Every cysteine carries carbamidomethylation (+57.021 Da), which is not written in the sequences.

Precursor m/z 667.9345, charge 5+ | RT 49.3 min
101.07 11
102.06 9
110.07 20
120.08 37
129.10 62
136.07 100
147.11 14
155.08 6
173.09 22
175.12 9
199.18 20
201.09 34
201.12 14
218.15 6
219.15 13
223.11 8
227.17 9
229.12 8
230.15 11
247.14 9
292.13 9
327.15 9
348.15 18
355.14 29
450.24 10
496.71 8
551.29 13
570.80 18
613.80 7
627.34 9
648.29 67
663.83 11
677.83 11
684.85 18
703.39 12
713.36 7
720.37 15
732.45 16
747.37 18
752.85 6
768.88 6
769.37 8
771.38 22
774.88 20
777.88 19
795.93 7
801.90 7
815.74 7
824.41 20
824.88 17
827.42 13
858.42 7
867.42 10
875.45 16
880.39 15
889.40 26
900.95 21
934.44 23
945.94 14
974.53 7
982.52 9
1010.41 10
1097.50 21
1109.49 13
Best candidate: GAYQNDEIKHIYTLSYADLSASYKADTVAK [0.90]
Modifications: none | Calculated mass: 3334.6358 Da | Precursor error: +0.1 ppm | Observed mass: 3334.636 Da | Residues the ladder does not order: G1-Y3, Q4-S15, S20-A21, S22-V28
Assigned peaks: 101.07 [a(2)] | 102.06 [imm. E] | 110.07 [imm. H] | 129.10 [y(1)-H2O] | 136.07 [imm. Y] | 147.11 [y(1)] | 201.12 [y(2)-NH3] | 218.15 [y(2)] | 292.13 [b(3)] | 570.80 [y(11) 2+] | 627.34 [y(12) 2+] | 684.85 [y(13) 2+] | 720.37 [y(14) 2+] | 801.90 [y(15) 2+] | 858.42 [b(15)-H2O 2+] | 867.42 [b(15) 2+] | 982.52 [y(9)]

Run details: The protein sample was treated with trypsin for digestion. Run on Q Exactive HF-X.